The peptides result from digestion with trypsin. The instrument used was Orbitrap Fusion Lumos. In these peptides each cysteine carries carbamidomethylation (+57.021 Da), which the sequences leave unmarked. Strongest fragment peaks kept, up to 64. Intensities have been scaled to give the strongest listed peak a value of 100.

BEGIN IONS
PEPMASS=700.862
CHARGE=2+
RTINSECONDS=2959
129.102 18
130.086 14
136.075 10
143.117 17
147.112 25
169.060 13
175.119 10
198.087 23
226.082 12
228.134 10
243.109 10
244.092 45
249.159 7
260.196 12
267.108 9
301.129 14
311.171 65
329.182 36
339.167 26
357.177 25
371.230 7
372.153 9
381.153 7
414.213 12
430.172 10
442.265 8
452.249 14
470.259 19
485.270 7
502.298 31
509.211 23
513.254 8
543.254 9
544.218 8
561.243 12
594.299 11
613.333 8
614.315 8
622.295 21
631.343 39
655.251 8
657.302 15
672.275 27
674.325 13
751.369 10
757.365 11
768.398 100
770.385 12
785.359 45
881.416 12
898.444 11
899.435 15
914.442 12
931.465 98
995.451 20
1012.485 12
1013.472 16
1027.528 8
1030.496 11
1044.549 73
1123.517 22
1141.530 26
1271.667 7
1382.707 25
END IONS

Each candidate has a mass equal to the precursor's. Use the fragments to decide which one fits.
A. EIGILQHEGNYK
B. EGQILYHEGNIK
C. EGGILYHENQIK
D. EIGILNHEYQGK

C.

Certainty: confident
Peak labels: 129.102: y1-H2O; 130.086: y1-NH3; 136.075: imm(Y); 147.112: y1; 169.060: b2-H2O; 226.082: b3-H2O; 228.134: int(GGI); 243.109: int(NQ); 244.092: b3; 260.196: y2; 267.108: int(HE); 301.129: int(YH); 329.182: a4; 339.167: b4-H2O; 357.177: b4; 371.230: y3-NH3; 372.153: int(ENQ); 381.153: int(HEN); 414.213: int(LYH); 430.172: int(YHE); 442.265: a5; 452.249: b5-H2O; 470.259: b5; 485.270: y4-NH3; 502.298: y4; 509.211: int(HENQ); 543.254: int(LYHE); 544.218: int(YHEN); 613.333: y5-H2O; 614.315: y5-NH3; 631.343: y5; 751.369: y6-NH3; 768.398: y6; 770.385: b7; 881.416: b8-H2O; 899.435: b8; 914.442: y7-NH3; 931.465: y7; 995.451: b9-H2O; 1013.472: b9; 1027.528: y8-NH3; 1044.549: y8; 1123.517: b10-H2O; 1141.530: b10; 1271.667: y11